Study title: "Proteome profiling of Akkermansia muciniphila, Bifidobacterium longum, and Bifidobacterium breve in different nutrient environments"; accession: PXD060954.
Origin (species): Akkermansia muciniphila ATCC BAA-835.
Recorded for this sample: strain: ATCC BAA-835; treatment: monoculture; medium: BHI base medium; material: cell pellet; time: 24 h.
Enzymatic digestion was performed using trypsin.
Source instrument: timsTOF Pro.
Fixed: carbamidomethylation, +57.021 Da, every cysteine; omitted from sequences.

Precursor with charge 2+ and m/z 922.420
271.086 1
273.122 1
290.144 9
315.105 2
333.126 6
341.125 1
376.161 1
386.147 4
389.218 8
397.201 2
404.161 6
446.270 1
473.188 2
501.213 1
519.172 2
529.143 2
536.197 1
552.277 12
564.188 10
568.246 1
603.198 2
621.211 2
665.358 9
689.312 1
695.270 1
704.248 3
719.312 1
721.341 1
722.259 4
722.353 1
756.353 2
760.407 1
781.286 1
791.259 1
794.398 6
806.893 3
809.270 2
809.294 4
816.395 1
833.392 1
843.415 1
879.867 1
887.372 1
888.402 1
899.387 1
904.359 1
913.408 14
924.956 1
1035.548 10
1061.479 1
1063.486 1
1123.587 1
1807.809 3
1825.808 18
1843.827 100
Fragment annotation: 273.122 -> y2-NH3+, 290.144 -> y2+, 333.126 -> b3+, 386.147 -> b4-H2O+, 389.218 -> y3+, 404.161 -> b4+, 536.197 -> a5+, 552.277 -> y4+, 564.188 -> b5+, 603.198 -> b6-H2O+, 621.211 -> b6+, 665.358 -> y5+, 704.248 -> b7-H2O+, 722.259 -> b7+, 756.353 -> y13++, 794.398 -> y6+, 806.893 -> y14++, 809.294 -> b8+, 833.392 -> y15-H2O++, 904.359 -> b9-H2O+, 913.408 -> precursor-H2O++, 1035.548 -> y8+, 1843.827 -> precursor+
Best candidate: CATACGTSLQELYVDR (99%)
Modifications: only the fixed ones; Elemental formula: C75H122N22O28S2; Share of listed intensity explained: 78%; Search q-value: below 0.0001; From protein: Enterotoxin (Amuc_0216, B2UMB0); Location: 695-710; Neutral mass: 1842.825 Da; Order taken from the database: C1-A2, L9-Q10, D15-R16